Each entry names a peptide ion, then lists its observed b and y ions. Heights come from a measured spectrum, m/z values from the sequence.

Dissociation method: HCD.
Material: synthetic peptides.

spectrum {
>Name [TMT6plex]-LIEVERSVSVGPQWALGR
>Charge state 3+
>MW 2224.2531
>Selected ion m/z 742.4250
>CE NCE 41
# Ion m/z|int|ion
175.119|100|y1
232.140|29|y2
343.254|99|b1
345.224|21|y3
416.262|34|y4
456.338|47|b2
485.300|13|b6 2+
585.381|98|b3
602.341|43|y5
621.866|29|b9 2+
671.401|15|b10 2+
684.449|49|b4
699.911|58|b11 2+
706.891|23|y13 2+
730.399|10|y6
748.438|12|b12 2+
812.467|54|b13 2+
813.492|55|b5
827.452|33|y7
884.474|49|y8
885.468|66|y16 2+
983.542|17|y9
1026.078|15|b17 2+
1070.574|34|y10
1169.643|12|y11
}

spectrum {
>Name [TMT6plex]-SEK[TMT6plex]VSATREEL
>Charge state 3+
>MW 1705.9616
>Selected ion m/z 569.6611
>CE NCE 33
# Ion m/z|int|ion
132.102|55|y1
402.255|64|b3 2+
446.245|36|b2
451.789|100|b4 2+
495.305|64|b5 2+
530.824|64|b6 2+
581.348|73|b7 2+
631.369|76|y9 2+
695.891|58|y10 2+
718.373|21|y6
805.405|30|y7
}

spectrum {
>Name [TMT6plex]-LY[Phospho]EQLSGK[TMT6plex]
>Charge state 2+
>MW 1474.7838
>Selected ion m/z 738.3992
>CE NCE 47
# Ion m/z|int|ion
343.254|100|b1
376.276|28|y1
433.297|41|y2
520.329|50|y3
586.284|30|b2
633.413|18|y4
715.327|28|b3
761.472|7|y5
843.385|25|b4
890.514|3|y6
956.469|4|b5
1100.523|2|b7
}

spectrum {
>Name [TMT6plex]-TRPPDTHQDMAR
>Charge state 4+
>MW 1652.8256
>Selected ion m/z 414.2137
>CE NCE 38
# Ion m/z|int|ion
175.119|28|y1
244.163|8|b2 2+
246.156|20|y2
292.690|3|b3 2+
331.218|5|b1
341.216|3|b4 2+
345.524|2|b7 3+
377.197|39|y3
379.174|5|y6 2+
388.210|2|b8 3+
398.729|100|b5 2+
426.553|6|b9 3+
429.698|2|y7 2+
449.253|19|b6 2+
487.319|3|b2
492.223|27|y4
517.783|10|b7 2+
535.738|1|y9 2+
620.282|16|y5
639.325|4|b9 2+
796.451|4|b5
897.499|1|b6
}